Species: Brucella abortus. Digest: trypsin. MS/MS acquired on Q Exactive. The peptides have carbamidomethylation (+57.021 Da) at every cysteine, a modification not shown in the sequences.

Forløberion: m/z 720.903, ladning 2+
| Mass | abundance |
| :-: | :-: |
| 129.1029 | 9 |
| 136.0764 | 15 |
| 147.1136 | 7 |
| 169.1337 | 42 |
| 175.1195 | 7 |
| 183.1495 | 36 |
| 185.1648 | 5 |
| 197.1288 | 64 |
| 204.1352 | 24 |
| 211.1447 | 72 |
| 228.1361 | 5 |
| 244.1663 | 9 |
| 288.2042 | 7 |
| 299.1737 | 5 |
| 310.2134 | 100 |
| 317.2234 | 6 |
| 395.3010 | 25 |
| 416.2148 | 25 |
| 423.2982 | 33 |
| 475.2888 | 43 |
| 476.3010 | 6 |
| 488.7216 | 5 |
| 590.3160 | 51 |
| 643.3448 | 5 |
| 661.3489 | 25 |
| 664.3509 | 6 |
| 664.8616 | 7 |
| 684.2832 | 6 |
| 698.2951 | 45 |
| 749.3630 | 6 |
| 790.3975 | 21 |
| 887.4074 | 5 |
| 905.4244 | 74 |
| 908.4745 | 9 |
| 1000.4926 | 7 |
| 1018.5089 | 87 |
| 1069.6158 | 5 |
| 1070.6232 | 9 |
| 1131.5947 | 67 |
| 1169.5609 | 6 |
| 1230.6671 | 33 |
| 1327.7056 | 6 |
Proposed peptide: LPVIIDEAN(+0.98)GTIGK, 99%
Chemical formula: C64H109N15O22
Calculated mass: 1439.7872 Da
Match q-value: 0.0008
Protein match: Ribosomal protein uS12 methylthiotransferase RimO (rimO, Q577W6)
Residues: 379-392
Protein's organism: Brucella abortus
Residues whose order the peaks leave open: G10-T11
Peak annotations: 310.2134: b3 | 1018.5089: y10 | 905.4244: y9 | 211.1447: b2 | 1131.5947: y11 | 197.1288: internal PV | 590.3160: y6 | 475.2888: y5 | 169.1337: internal PV-CO | 183.1495: a2 | 423.2982: b4 | 1230.6671: y12 | 661.3489: y7 | 395.3010: a4 | 204.1352: y2 | 790.3975: y8 | 129.1029: y1-H2O | 1000.4926: y10-H2O | 147.1136: y1 | 1327.7056: y13 | 317.2234: y3 | 887.4074: y9-H2O | 643.3448: y7-H2O